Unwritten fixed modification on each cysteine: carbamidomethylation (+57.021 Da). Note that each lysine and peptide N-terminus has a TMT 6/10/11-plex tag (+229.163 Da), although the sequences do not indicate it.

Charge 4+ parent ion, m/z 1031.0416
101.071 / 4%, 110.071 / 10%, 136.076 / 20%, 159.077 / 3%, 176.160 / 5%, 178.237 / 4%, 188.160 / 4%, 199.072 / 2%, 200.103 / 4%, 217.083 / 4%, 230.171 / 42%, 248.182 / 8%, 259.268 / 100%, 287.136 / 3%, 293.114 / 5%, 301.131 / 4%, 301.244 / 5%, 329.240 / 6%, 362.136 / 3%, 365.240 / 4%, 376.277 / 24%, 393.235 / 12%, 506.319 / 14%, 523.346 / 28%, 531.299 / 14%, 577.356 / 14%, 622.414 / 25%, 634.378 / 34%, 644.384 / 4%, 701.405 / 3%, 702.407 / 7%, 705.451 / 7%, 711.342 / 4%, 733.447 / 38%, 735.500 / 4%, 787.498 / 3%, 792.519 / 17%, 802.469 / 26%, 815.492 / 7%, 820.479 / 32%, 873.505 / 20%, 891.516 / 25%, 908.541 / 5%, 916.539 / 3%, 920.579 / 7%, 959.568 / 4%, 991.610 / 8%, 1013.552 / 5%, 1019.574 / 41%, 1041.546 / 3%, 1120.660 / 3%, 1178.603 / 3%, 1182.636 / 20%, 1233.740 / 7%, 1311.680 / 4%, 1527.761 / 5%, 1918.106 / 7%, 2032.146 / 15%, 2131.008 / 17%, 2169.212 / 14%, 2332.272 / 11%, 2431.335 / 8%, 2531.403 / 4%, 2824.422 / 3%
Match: YLAGVSAQYESEVVYHNM(+15.99)KEDLEAQGIVFK
Match probability: 0.99
Mods: oxidation on M18 | Formula: C178[13C]12H293N40[15N]3O56S | Calculated mass: 4120.1436 Da | Backbone bonds with an ion: 20 of 29 | Measured neutral mass: 4120.137 Da
Marked peaks: Imm-Q (101.07), Imm-H (110.07), Imm-Y (136.08), SA internal (159.08), ES-H2O internal (199.07), AQ internal (200.10), ES internal (217.08), tag ion (230.17), SAQ internal (287.14), YE internal (293.11), YH internal (301.13), a1 (365.24), y1 (376.28), b1 (393.24), b2 (506.32), y2 (523.35), b3 (577.36), y3 (622.41), b4 (634.38), a5 (705.45), b5 (733.45), y4 (735.50), y5 (792.52), b6-H2O (802.47), b6 (820.48), b7-H2O (873.51), b7 (891.52), y6 (920.58), y7 (991.61), b8 (1019.57), y8 (1120.66), b9 (1182.64), y9 (1233.74), b10 (1311.68), b12 (1527.76), y13-CH4SO (1918.11), y14-CH4SO (2032.15), y15-CH4SO (2169.21), y16-CH4SO (2332.27), y17-CH4SO (2431.34), b21-CH4SO (2824.42)

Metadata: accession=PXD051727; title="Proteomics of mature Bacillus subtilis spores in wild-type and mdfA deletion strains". Organism(s): Bacillus subtilis PY79. Recorded for this sample: strain: PY79; material: mature spores; extract: high pH reversed-phase peptide fraction; fraction: 4. Proteins were subjected to digestion with trypsin. Source instrument: Orbitrap Fusion.